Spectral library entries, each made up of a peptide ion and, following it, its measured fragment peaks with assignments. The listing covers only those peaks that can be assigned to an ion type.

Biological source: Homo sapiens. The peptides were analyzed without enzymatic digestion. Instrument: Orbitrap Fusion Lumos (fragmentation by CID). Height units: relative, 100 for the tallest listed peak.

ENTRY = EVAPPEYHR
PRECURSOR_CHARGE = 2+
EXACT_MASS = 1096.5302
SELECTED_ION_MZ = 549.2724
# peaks
175.119=2 y1+
201.124=2 a2+
229.118=1 b2+
282.145=2 b3-H2O+
300.155=2 b3+
312.178=4 y2+
324.155=4 int(PPE)
351.172=3 y5++
379.197=1 b4-H2O+
390.693=3 y6-H2O++
399.698=100 y6++
435.217=22 y7++
475.241=8 y3+
484.751=1 y8++
604.284=2 y4+
624.277=1 int(PPEYH)
701.337=18 y5+
798.390=22 y6+
869.426=6 y7+
905.417=2 b8-H2O+
923.426=1 b8+
Confidence: 0.99